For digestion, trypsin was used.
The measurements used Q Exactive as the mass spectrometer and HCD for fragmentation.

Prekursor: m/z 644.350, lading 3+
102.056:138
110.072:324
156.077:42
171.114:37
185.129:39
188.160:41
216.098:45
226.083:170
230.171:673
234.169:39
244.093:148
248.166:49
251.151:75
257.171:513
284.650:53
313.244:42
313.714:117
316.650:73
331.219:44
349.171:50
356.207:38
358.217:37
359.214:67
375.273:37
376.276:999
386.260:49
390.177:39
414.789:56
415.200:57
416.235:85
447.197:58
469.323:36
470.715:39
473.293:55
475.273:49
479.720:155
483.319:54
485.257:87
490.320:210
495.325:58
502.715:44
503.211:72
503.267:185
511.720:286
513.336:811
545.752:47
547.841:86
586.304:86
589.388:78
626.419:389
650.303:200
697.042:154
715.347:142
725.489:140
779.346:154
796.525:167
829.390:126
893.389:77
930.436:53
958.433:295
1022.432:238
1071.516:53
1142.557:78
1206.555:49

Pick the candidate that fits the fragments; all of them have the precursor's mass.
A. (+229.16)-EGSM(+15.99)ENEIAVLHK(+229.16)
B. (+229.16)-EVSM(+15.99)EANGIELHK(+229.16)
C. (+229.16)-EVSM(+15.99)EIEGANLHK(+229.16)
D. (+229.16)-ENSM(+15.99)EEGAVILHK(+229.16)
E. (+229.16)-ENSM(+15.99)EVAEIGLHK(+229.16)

Candidate A. Tally of matched b and y ions: 15 for A, 6 for B, 6 for C, 7 for D and 7 for E.

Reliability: very strong, 99%
Peak assignments: {"y1": 376.276, "y2": 513.336, "y2²⁺": 257.171, "y3": 626.419, "y3²⁺": 313.714, "y4": 725.489, "y5": 796.525, "b1": 359.214, "b2": 416.235, "b3": 503.267, "b4": 650.303, "b5": 779.346, "b6": 893.389, "b7": 1022.432, "b9": 1206.555, "y2-H2O": 495.325, "b3-H2O": 485.257, "b4-CH4SO": 586.304, "b5-CH4SO": 715.347, "b6-CH4SO": 829.390, "b7-CH4SO": 958.433, "b8-CH4SO": 1071.516, "b9-CH4SO": 1142.557, "a1": 331.219, "a3": 475.273, "int. AV": 171.114, "int. IA": 185.129, "int. EN-CO": 216.098, "int. EN-H2O": 226.083, "int. EN": 244.093, "int. LH": 251.151, "immonium E": 102.056, "immonium H": 110.072, "whole tag": 230.171}